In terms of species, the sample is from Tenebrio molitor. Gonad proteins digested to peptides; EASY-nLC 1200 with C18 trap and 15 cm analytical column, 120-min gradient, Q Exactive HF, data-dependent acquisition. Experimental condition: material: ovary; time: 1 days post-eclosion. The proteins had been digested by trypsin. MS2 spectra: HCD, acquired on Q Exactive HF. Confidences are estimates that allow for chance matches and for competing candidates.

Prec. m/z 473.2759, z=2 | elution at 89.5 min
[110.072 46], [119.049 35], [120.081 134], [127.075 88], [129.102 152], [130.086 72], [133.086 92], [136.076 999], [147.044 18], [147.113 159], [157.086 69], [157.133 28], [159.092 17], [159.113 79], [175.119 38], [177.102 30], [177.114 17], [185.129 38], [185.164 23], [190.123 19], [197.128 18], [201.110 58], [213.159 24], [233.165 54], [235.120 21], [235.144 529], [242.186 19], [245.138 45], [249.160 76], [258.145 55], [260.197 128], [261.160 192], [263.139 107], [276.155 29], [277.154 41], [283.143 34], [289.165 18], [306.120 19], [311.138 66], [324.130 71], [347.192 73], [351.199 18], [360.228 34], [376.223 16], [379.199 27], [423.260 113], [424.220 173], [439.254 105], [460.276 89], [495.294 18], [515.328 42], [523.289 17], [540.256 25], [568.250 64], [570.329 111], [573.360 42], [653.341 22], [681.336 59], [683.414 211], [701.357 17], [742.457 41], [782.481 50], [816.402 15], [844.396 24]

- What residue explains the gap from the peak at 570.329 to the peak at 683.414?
  gap=113.085; residue=leucine or isoleucine (L/I); residue mass=113.084

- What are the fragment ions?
  - imm Y, 136.08
- a2, 235.14
- y5, 683.41
- int IF, 261.16
- int IFY, 424.22
- y1, 147.11
- y1-H2O, 129.10
- imm F, 120.08
- y2, 260.20
- y3, 423.26
- y4, 570.33
- b2, 263.14
- y1-NH3, 130.09
- int FY, 311.14
- int IF-CO, 233.17
- y6, 782.48
- y4-NH3++, 277.15
- int VIF, 360.23
- int FY-CO, 283.14
- int VI, 213.16
- int VI-CO, 185.16
- y2-H2O, 242.19
- a4, 495.29
- b4, 523.29
- b3, 376.22

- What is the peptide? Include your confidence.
  YVIFYIK
Confidence: 0.99
Runners-up: none close

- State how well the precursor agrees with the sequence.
  Referenced to the computed m/z of 473.2758, the error is +0.1 ppm.